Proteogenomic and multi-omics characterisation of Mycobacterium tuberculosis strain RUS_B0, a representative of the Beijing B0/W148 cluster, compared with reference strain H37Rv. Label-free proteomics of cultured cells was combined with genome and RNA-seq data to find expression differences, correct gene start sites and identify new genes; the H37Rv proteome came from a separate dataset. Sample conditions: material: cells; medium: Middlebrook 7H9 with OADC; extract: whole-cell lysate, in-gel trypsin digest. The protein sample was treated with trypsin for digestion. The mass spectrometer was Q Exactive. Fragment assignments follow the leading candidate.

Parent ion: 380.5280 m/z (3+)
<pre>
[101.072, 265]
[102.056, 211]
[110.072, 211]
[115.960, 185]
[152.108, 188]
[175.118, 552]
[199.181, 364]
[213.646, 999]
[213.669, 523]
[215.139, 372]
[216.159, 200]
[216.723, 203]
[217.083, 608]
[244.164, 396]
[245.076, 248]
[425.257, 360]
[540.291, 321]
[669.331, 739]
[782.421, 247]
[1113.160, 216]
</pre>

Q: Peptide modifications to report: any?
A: No, nothing to report.

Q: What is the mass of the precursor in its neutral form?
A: 1138.562 Da, the result of (m/z minus 1.00728) times 3.

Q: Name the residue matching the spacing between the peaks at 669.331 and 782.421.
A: With a residue mass of 113.084, leucine or isoleucine (L/I) matches the gap of 113.090.

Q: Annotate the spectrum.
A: 669.331 -> y(5); 217.083 -> a(2); 175.118 -> y(1); 425.257 -> y(3); 540.291 -> y(4); 245.076 -> b(2); 782.421 -> y(6); 110.072 -> imm H

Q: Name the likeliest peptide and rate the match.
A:
* DEIIEDLHR | confident

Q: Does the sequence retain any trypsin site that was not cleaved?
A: Missed sites: 0.

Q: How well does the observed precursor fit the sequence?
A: m/z (calc) = 380.5279; error = +0.3 ppm.

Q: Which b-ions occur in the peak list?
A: b2.

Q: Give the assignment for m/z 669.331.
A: The peak at m/z 669.331 belongs to y(5), i.e. the last 5 residues (EDLHR), charge 1+.